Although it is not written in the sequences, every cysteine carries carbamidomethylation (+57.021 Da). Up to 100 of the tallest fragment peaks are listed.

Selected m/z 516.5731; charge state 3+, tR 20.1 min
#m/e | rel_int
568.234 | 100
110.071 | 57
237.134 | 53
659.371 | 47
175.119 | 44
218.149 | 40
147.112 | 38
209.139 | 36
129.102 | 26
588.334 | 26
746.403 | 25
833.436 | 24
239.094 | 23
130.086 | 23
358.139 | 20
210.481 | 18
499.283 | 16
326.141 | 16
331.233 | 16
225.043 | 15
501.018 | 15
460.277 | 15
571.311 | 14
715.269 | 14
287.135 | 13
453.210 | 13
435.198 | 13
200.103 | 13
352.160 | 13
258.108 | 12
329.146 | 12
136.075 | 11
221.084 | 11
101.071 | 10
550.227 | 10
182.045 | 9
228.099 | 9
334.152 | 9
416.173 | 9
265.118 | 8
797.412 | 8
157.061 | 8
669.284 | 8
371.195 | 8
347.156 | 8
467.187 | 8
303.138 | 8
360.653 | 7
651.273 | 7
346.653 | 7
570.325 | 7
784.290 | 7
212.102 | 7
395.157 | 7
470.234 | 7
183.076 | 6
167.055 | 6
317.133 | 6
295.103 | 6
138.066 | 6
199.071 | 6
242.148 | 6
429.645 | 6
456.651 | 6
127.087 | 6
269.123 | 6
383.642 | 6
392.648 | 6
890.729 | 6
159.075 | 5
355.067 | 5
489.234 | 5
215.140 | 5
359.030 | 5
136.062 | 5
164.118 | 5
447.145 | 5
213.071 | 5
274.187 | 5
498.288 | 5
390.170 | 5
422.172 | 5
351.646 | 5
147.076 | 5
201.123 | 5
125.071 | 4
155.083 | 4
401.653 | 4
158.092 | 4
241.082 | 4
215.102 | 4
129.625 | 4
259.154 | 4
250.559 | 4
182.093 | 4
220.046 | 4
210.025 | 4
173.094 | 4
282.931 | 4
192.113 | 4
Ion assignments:
imm Q	101.071
imm H	110.071
y1-H2O	129.102
y1-NH3	130.086
y1	147.112
internal-SA	159.075
internal-AQ	200.103
y2-NH3	201.123
a2	209.139
internal-VD	215.102
y2	218.149
b2	237.134
internal-QE	258.108
internal-SAQ-H2O	269.123
internal-SAQ	287.135
internal-AQE	329.146
y3	331.233
b3-H2O	334.152
b3	352.160
b6++	358.139
b7-H2O++	392.648
b7++	401.653
b4-H2O	435.198
b4	453.210
y4	460.277
b5-H2O	550.227
b5	568.234
y5-H2O	570.325
y5-NH3	571.311
y5	588.334
b6-CH4SO	651.273
y6	659.371
b6	715.269
y7	746.403
b7-H2O	784.290
y8	833.436
Rank 1: HVDTDM[Oxidation]SSAQEIAK
Conf.: confident
Lower-ranked matches: -
Precursor error: +2.7 ppm
Backbone bonds with an ion: 12 of 13
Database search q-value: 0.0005
Stretches of unproven order: H1-V2

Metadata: Enzymatic digestion was performed using trypsin. For these measurements the instrument was Q Exactive HF-X.